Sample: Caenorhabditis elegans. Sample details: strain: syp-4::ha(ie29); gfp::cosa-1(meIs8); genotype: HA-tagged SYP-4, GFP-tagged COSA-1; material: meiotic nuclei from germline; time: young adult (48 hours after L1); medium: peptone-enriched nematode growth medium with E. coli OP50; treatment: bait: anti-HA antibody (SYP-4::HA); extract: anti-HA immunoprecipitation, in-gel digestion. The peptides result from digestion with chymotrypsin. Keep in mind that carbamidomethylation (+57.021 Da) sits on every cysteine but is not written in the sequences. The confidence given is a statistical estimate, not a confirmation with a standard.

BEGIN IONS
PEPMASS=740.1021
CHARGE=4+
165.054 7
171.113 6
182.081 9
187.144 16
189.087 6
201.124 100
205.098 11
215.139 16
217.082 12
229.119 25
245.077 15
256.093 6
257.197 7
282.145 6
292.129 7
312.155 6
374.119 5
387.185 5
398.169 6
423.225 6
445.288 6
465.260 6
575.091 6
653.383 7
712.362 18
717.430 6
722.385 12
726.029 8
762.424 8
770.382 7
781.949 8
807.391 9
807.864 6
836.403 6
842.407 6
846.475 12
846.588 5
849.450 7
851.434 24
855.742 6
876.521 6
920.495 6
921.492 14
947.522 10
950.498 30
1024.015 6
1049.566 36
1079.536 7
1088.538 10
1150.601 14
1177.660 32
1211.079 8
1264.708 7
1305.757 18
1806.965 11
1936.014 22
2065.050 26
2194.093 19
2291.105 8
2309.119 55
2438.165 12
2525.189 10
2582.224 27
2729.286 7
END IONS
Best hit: DLFGSEDEEEDEEKKKVVEERLAAY
Chance of being right: 99%
Competing matches: none
Molecular formula: C127H197N31O50
Mass error: -1.1 ppm
Explained intensity: 73%
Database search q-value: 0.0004
Taxon: Caenorhabditis elegans
Peaks accounted for:
| m/z | ion |
|---|---|
| 182.081 | y1 |
| 189.087 | internal SE-CO |
| 201.124 | a2 |
| 205.098 | internal FG |
| 217.082 | internal SE |
| 229.119 | b2 |
| 245.077 | internal ED |
| 257.197 | internal KK |
| 292.129 | internal FGS |
| 374.119 | internal EDE |
| 653.383 | y11++ |
| 717.430 | y12++ |
| 722.385 | y6 |
| 770.382 | y19+++ |
| 781.949 | y13++ |
| 842.407 | y21+++ |
| 846.475 | y14++ |
| 851.434 | y7 |
| 950.498 | y8 |
| 1024.015 | y17-H2O++ |
| 1049.566 | y9 |
| 1088.538 | y18-H2O++ |
| 1177.660 | y10 |
| 1211.079 | y20-NH3++ |
| 1305.757 | y11 |
| 1806.965 | y15 |
| 1936.014 | y16 |
| 2065.050 | y17 |
| 2194.093 | y18 |
| 2291.105 | y19-H2O |
| 2309.119 | y19 |
| 2438.165 | y20 |
| 2525.189 | y21 |
| 2582.224 | y22 |
| 2729.286 | y23 |